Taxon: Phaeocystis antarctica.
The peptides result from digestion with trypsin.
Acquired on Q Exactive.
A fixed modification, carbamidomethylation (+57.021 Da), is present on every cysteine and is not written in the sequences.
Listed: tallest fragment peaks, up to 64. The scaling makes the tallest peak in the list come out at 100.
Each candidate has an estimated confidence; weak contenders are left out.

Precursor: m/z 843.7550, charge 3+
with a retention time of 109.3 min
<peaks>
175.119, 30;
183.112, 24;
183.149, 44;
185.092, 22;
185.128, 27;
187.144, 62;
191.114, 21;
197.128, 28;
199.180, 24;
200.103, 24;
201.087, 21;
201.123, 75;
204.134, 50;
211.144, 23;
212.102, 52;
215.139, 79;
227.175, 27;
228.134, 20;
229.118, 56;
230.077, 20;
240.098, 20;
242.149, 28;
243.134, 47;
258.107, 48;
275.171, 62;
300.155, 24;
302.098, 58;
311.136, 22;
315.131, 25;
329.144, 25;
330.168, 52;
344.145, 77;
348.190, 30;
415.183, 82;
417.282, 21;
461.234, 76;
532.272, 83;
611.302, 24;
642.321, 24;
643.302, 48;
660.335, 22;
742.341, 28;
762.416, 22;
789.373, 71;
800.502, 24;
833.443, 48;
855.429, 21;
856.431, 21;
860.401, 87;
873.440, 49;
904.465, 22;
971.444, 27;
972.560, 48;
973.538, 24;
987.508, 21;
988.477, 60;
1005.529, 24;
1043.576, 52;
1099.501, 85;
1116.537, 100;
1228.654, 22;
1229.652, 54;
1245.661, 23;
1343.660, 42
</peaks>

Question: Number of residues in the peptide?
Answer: Length: 24 residues.

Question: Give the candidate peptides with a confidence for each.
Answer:
  IDDALMTLLEANIQQAEQAGEAGK (very high, 99%)

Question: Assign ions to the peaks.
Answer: 204.134: y2, 275.171: y3, 461.234: y5, 532.272: y6, 660.335: y7, 789.373: y8, 860.401: y9, 988.477: y10, 1116.537: y11, 1343.660: y13, 229.118: b2, 344.145: b3, 415.183: b4, 873.440: b8, 642.321: y7-H2O, 643.302: y7-NH3, 971.444: y10-NH3, 1099.501: y11-NH3, 742.341: b7-H2O, 855.429: b8-H2O, 201.123: a2, 185.128: internal-AL, 187.144: internal-TL-CO, 197.128: internal-TL-H2O, 199.180: internal-LL-CO, 200.103: internal-QA, 201.087: internal-EA, 215.139: internal-TL, 227.175: internal-LL, 228.134: internal-NI, 240.098: internal-EQ-H2O, 242.149: internal-IQ, 243.134: internal-LE, 258.107: internal-EQ, 300.155: internal-DAL, 302.098: internal-DDA, 311.136: internal-QAE-H2O, 315.131: internal-EAN, 329.144: internal-QAE, 856.431: b8-H2O M+1

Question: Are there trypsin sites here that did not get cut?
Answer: Missed cleavages: none.

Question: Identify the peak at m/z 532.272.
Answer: The peak at m/z 532.272 is assigned to y6, which represents the last 6 residues (AGEAGK), charge 1+.

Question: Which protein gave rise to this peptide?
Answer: Uncharacterized protein (PANT1444_LOCUS5053, A0A7S0E908), residues 176 to 199.